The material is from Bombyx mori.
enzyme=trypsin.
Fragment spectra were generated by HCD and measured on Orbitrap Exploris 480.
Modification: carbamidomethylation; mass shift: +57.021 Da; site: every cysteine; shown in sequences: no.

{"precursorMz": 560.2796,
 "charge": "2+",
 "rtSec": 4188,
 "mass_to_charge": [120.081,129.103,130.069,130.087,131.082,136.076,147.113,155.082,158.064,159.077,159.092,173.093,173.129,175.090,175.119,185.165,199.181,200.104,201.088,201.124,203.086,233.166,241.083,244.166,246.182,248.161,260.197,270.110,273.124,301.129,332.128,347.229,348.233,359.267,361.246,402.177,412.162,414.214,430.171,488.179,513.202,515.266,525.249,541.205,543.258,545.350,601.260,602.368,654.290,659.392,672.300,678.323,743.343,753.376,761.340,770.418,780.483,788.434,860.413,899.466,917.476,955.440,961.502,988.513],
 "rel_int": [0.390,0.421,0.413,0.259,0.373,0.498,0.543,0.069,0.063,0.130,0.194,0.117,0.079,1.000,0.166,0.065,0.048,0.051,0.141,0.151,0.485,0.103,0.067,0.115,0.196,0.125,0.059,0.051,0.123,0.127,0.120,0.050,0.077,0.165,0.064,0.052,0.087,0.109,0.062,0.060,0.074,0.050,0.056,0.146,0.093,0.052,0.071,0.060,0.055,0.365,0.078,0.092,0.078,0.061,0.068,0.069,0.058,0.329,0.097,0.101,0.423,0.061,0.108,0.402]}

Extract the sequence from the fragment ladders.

The precursor, m/z 560.2796 with charge state 2+, has neutral mass 1118.545 Da.

y ladder as read from the C-terminus, with water plus a proton (19.018) as the base:
y1 147.113: +128.095 = K
y2 246.182: +99.069 = V
y3 359.267: +113.085 = L/I
y4 545.350: +186.083 = W
y5 602.368: +57.018 = G
y6 659.392: +57.024 = G
y7 788.434: +129.042 = E
y8 917.476: +129.042 = E
y9 988.513: +71.037 = A
Difference between MH+ and the last y ion: 131.04 = M

The b series is read from the N-terminus and starts from a proton (1.007):
b2 203.086: +202.079 = perhaps A + M, or D + S, or T + T (order unknown)
b3 332.128: +129.042 = E

Matched peptide: MAEEGGWLVK. Calculated mass: 1118.543 Da. Telling L from I takes more than these masses.

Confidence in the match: very high
Ions assigned:
* 129.103 = y1-H2O
* 130.087 = y1-NH3
* 147.113 = y1
* 159.092 = Imm-W
* 173.093 = internal-AE-CO
* 175.090 = a2
* 201.088 = internal-AE
* 203.086 = b2
* 246.182 = y2
* 301.129 = internal-GGW
* 332.128 = b3
* 359.267 = y3
* 414.214 = internal-GGWL
* 430.171 = internal-EGGW
* 545.350 = y4
* 602.368 = y5
* 659.392 = y6
* 770.418 = y7-H2O
* 788.434 = y7
* 899.466 = y8-H2O
* 917.476 = y8
* 955.440 = b9-H2O
* 988.513 = y9